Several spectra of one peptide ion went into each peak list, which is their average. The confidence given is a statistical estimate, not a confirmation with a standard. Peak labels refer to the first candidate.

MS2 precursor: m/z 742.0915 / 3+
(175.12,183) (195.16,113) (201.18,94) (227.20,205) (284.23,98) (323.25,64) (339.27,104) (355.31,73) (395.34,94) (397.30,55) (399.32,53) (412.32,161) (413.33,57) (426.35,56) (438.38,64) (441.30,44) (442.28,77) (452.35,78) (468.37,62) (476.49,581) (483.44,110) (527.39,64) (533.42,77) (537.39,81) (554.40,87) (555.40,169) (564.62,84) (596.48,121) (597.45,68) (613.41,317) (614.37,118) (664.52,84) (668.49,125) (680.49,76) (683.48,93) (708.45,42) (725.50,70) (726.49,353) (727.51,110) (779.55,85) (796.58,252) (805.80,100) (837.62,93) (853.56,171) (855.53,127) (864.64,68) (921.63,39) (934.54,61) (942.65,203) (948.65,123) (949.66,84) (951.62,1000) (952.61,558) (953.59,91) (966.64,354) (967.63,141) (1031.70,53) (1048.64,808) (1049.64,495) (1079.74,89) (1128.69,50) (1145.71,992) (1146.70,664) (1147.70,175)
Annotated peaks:
- 175.12: y1+ +R
- 613.41: y5+
- 726.49: y6+ +I
- 951.62: y8+ +PQ
- 476.49: y8++
- 1048.64: y9+ +P
- 1145.71: y10+ +P
- 284.23: b3+ +LGL
- 412.32: b4+ +Q
- 596.48: b6+ +LA
- 796.58: b8+ +AE
- 966.64: b10+ +LG
- 1079.74: b11+ +L
- 708.45: y6-H2O+
- 934.54: y8-NH3+
- 1031.70: y9-NH3+
- 1128.69: y10-NH3+
- 395.34: b4-NH3+
- 779.55: y14++ or b8-NH3+
- 413.33: b4+ M+1
- 614.37: y5+ M+1
- 727.51: y6+ M+1
- 952.61: y8+ M+1
- 967.63: b10+ M+1
- 1049.64: y9+ M+1
- 1146.70: y10+ M+1
Peptide candidates: {"LGLQLAAELGLPPPQIFPGHR": "98%"}
Modifications: none; Calculated mass: 2223.2528 Da; Intensity explained: 69%; Backbone bonds with an ion: 11 of 20; Order not fixed by the main ion series: L1-L3, L5-A6, A7-E8, L9-G10, P14-Q15, F17-H20

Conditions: The material is from Zea mays. The fragments were produced by HCD. Low-resolution MS/MS; allow 0.5 m/z on fragment masses.